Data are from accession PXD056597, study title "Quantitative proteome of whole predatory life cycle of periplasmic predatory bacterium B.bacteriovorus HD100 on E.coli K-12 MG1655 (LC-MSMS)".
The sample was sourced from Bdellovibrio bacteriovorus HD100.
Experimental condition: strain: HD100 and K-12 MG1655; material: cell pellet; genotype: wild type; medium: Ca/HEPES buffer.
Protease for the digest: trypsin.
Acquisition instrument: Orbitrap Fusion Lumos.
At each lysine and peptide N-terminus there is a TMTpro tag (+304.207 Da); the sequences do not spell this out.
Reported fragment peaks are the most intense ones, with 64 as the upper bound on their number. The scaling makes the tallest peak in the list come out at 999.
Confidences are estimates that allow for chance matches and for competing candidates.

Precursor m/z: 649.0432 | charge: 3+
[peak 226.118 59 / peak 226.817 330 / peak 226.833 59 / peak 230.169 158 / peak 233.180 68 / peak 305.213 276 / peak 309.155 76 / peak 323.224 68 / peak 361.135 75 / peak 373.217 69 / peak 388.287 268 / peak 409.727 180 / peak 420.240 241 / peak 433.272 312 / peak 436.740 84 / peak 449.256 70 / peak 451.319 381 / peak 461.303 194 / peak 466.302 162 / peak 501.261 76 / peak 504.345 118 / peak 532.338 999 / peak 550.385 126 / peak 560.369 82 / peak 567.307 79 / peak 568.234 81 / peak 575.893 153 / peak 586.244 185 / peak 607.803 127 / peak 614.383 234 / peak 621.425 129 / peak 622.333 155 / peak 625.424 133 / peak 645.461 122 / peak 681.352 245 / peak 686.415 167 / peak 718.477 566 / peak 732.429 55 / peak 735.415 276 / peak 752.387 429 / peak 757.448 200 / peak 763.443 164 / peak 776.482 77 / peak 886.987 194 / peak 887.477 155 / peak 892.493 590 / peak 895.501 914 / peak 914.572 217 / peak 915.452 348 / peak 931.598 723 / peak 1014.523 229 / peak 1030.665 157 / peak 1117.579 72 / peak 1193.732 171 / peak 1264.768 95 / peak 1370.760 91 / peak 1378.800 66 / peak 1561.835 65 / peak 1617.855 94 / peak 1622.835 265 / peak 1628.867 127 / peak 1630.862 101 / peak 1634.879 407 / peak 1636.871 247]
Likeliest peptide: DFNAYVPNLKR
P(correct): 0.99
Other possibilities: none close
Modifications: only the fixed ones; Elemental formula: C77[13C]14H143N19[15N]4O23; Error: -0.0 ppm; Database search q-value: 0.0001; Organism: Bdellovibrio bacteriovorus
Matched peaks: whole tag (305.21); b1 (420.24); y5++ (466.30); b2 (567.31); b3 (681.35); b4 (752.39); y10++ (763.44); y5-NH3 (914.57); b5 (915.45); y5 (931.60); b6 (1014.52); y6 (1030.67); y7 (1193.73); y8 (1264.77); y9 (1378.80)